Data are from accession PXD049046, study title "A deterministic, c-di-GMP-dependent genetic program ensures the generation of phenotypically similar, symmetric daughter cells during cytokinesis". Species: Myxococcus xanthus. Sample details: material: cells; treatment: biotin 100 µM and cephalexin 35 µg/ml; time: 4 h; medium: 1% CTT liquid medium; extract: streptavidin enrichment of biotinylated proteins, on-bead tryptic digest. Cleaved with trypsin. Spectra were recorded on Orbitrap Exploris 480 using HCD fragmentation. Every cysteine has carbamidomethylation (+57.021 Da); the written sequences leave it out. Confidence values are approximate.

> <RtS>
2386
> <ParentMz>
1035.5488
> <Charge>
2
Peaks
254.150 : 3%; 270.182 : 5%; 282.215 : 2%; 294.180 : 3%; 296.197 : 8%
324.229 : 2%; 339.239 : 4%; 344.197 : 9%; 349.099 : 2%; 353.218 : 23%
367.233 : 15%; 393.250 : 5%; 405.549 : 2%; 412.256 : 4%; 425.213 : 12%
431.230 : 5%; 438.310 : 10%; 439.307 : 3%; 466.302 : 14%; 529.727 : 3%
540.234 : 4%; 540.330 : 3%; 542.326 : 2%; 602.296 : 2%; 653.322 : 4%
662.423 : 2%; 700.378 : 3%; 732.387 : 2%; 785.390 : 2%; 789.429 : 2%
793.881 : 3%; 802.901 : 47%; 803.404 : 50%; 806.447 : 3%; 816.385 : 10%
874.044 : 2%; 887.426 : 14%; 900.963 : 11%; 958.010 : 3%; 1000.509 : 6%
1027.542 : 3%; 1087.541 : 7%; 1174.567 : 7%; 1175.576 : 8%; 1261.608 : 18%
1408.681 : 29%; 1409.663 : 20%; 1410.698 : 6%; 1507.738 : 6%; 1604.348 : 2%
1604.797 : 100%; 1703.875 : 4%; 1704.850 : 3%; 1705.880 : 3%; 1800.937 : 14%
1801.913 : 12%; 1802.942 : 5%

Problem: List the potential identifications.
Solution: VGIPVPVFSSSLAYLDSYR (high, 99%)

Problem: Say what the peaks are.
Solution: y(14) (1604.797); y(14)++ isotope (803.404); y(14)++ (802.901); y(12) (1408.681); y(11) (1261.608); b(4) (367.233); b(5) (466.302); y(16) (1800.937); y(7) (887.426); y(3) (425.213); y(16)++ (900.963); a(5) (438.310); y(6) (816.385); internal PVF (344.197); y(10) isotope (1175.576); internal VPV (296.197); y(10) (1174.567); y(9) (1087.541); y(13) (1507.738); y(8) (1000.509); internal PVPV (393.250); internal PVFS (431.230); b(3) (270.182); a(4) (339.239); y(5) (653.322); y(15) (1703.875); y(4) (540.234); internal PVP (294.180); b(7) (662.423)

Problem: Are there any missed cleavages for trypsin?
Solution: Missed cleavages: none.

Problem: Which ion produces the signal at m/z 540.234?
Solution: Peak m/z 540.234 -> y(4): the last 4 residues (DSYR), charge 1+.